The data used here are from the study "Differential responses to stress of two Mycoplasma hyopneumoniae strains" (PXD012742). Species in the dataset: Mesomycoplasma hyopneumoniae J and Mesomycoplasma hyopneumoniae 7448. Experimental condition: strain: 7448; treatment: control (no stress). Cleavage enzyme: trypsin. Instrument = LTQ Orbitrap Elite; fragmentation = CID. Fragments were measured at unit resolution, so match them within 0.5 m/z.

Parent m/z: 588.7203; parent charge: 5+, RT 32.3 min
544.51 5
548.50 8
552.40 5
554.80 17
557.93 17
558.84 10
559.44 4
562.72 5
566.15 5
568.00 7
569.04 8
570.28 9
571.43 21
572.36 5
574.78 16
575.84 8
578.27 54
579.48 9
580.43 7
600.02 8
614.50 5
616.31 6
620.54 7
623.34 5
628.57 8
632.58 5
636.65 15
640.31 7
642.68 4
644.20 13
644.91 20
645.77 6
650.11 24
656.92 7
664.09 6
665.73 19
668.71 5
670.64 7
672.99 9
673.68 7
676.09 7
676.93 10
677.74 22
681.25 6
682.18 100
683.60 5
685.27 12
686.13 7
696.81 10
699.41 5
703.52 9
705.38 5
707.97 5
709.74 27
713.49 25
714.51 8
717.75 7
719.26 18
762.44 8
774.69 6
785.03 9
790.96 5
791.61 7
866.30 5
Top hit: SQKPQSEQTEIKKTYFAEIDKILSK
Match confidence: 0.99
Mass error: -0.0 ppm; Matched intensity: 5%; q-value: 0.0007; From protein: Putative adhesin like-protein P146 (MHJ_0663, Q4A925); Protein's organism: Mesomycoplasma hyopneumoniae; Order not shown by the fragments: S1-I19, D20-K25
Assignments:
544.51 5 ?
548.50 8 ?
552.40 5 ?
554.80 17 ?
557.93 17 ?
558.84 10 ?
559.44 4 ?
562.72 5 ?
566.15 5 ?
568.00 7 ?
569.04 8 ?
570.28 9 ?
571.43 21 y5-NH3
572.36 5 y5-NH3 iso1
574.78 16 ?
575.84 8 ?
578.27 54 ?
579.48 9 ?
580.43 7 ?
600.02 8 ?
614.50 5 ?
616.31 6 ?
620.54 7 ?
623.34 5 ?
628.57 8 ?
632.58 5 ?
636.65 15 ?
640.31 7 ?
642.68 4 ?
644.20 13 ?
644.91 20 ?
645.77 6 ?
650.11 24 ?
656.92 7 ?
664.09 6 ?
665.73 19 ?
668.71 5 ?
670.64 7 ?
672.99 9 ?
673.68 7 ?
676.09 7 ?
676.93 10 ?
677.74 22 ?
681.25 6 ?
682.18 100 ?
683.60 5 ?
685.27 12 ?
686.13 7 ?
696.81 10 ?
699.41 5 ?
703.52 9 y6
705.38 5 ?
707.97 5 ?
709.74 27 ?
713.49 25 ?
714.51 8 ?
717.75 7 ?
719.26 18 ?
762.44 8 ?
774.69 6 ?
785.03 9 ?
790.96 5 ?
791.61 7 ?
866.30 5 ?